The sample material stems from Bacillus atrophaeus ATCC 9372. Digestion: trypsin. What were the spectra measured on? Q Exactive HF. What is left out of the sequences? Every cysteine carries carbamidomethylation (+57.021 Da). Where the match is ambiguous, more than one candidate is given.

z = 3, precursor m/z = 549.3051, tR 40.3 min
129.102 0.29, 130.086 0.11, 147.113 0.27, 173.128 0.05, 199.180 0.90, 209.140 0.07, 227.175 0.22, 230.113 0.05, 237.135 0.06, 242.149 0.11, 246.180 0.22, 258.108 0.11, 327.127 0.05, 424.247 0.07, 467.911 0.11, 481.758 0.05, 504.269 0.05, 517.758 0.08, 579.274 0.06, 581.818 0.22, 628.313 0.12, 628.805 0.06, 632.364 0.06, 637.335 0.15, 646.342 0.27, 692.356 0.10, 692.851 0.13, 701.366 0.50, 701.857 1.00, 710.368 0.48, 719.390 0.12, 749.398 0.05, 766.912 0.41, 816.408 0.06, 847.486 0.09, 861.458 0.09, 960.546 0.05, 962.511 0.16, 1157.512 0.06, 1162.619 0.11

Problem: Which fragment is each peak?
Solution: 129.102 is y1-H2O+, 130.086 is y1-NH3+, 147.113 is y1+, 199.180 is a2+, 227.175 is b2+, 230.113 is internal QE-CO, 242.149 is internal LQ, 246.180 is y2+, 258.108 is internal QE, 424.247 is y7++, 481.758 is y8++, 504.269 is y4+, 581.818 is y10++, 632.364 is y5+, 637.335 is y11-H2O++, 646.342 is y11++, 692.356 is b12-NH3++, 701.366 is y12-H2O++, 701.857 is y12-NH3++, 710.368 is y12++, 719.390 is y6+, 766.912 is y13++, 847.486 is y7+, 962.511 is y8+, 1162.619 is y10+

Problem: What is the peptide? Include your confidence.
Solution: LLQESIDKSKEEVK, probability 0.99

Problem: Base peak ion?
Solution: m/z 701.857 is labelled y12-NH3++, which refers to the last 12 residues (QESIDKSKEEVK), charge 2+ after loss of ammonia.

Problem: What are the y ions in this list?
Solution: y1, y2, y4, y5, y6, y7, y8, y10, y11, y12 and y13.

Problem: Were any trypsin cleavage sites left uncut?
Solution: Count: 2. Location: after K8 and K10.